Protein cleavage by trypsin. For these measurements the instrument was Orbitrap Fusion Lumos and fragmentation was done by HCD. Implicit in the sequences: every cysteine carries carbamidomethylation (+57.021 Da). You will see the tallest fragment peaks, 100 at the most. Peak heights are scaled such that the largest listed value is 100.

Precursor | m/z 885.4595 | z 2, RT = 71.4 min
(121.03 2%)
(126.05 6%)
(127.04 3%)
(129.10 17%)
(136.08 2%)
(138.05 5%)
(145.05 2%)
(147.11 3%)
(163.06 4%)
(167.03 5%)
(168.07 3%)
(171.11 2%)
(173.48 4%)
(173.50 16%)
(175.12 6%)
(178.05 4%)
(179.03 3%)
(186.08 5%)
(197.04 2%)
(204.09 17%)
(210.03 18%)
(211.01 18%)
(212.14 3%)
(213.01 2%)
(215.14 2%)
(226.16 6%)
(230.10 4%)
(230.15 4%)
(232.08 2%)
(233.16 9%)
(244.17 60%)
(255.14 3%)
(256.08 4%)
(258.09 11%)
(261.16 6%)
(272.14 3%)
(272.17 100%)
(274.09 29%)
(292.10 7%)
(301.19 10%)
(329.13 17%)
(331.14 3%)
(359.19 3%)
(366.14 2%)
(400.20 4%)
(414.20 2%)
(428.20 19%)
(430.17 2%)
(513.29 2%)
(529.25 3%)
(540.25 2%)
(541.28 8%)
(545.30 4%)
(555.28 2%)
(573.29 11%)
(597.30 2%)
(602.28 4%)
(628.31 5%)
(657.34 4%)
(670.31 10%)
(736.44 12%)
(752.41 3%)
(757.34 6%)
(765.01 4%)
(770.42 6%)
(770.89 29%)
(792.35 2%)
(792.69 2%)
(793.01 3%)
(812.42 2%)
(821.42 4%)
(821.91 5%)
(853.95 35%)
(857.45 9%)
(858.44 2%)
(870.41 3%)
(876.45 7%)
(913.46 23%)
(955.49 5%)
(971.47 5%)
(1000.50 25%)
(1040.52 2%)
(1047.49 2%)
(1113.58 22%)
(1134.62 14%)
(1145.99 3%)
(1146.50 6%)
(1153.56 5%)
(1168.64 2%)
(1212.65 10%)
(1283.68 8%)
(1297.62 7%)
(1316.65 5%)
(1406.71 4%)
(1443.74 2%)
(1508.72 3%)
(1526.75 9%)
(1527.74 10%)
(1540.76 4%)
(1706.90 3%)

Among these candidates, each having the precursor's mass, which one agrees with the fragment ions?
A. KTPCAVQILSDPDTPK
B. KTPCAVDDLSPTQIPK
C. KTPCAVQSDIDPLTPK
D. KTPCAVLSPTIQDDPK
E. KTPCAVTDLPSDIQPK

D = KTPCAVLSPTIQDDPK.

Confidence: almost certain
Ions assigned:
ion	m/z
y1	147.11
y2	244.17
y3	359.19
y5	602.28
y8	913.46
y9	1000.50
y10	1113.58
y11	1212.65
y12	1283.68
y14	1540.76
y14^2	770.89
y15^2	821.42
b2	230.15
b6	657.34
b7	770.42
b8	857.45
b11	1168.64
b14	1526.75
y1-18	129.10
y2-18	226.16
b2-18	212.14
b5-18	540.25
b7-18	752.41
prec-18^2	876.45
internal-PCA	329.13
internal-CAV	331.14
internal-PCAV	428.20
internal-TPCA	430.17
internal-PCAVL	541.28
internal-PTIQD	555.28
internal-PCAVLS	628.31
internal-PTIQDD	670.31
y15^2+i	821.91
b14+i	1527.74